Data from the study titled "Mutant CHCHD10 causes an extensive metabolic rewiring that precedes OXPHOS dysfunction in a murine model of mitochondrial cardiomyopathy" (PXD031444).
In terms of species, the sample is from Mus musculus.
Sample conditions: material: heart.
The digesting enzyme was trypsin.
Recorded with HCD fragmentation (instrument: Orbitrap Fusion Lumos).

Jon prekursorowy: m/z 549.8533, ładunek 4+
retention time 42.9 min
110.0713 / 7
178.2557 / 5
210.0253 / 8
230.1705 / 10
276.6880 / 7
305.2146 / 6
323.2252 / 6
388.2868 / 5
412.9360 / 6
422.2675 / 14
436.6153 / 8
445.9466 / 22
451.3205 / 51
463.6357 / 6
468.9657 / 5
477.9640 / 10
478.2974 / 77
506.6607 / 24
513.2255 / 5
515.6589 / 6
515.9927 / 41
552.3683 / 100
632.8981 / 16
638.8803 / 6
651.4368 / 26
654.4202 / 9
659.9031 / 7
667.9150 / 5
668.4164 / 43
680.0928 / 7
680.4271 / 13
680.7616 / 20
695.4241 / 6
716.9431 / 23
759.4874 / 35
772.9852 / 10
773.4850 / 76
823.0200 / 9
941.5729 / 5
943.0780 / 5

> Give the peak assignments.
451.3205 [y1], 552.3683 [y2], 276.6880 [y2++], 651.4368 [y3], 632.8981 [b5++], 422.2675 [b5+++], 668.4164 [b6++], 445.9466 [b6+++], 716.9431 [b7++], 478.2974 [b7+++], 773.4850 [b8++], 515.9927 [b8+++], 823.0200 [b9++], 659.9031 [b6-NH3++], 305.2146 [tag ion]

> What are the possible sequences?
{"[TMTpro]-K[TMTpro]RLEEAPLVTK[TMTpro]": 0.99}

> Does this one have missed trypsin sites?
Uncut after K1 and R2; total 2.